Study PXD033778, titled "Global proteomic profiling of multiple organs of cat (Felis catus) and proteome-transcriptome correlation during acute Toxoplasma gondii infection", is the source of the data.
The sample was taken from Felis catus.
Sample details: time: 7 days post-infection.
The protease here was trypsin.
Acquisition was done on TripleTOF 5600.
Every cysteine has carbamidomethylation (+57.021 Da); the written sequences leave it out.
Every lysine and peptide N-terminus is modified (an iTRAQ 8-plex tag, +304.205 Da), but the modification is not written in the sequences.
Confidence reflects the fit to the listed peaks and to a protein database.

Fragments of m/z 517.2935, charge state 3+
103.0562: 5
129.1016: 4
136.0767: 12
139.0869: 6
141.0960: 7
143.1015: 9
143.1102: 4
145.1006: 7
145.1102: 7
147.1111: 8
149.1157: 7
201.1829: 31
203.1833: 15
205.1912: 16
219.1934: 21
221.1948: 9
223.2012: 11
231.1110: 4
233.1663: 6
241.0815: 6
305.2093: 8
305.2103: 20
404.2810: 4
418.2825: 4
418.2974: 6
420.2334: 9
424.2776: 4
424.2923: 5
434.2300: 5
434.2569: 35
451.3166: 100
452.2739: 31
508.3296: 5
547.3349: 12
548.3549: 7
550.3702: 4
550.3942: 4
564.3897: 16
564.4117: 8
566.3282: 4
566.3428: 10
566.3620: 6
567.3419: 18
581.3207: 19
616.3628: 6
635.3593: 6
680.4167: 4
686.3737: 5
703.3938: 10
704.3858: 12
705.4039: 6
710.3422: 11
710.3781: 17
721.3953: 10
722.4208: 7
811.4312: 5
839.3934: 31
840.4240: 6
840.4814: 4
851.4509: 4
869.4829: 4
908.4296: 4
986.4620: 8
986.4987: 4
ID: FEEEFIK, 95%
Modifications: only the fixed ones
Chemical formula: C59[13C]14H112N14[15N]2O20
Error: -4.0 ppm
Share of listed intensity explained: 34%
Cleavages seen: 6 of 6
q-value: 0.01
Organism: Felis catus
Neutral mass: 1548.859 Da
Assignments:
| m/z | ion |
|---|---|
| 305.2103 | tag ion |
| 424.2923 | a1 |
| 451.3166 | y1 |
| 452.2739 | b1 |
| 564.4117 | y2 |
| 581.3207 | b2 |
| 710.3781 | b3 |
| 839.3934 | b4 |
| 986.4620 | b5 |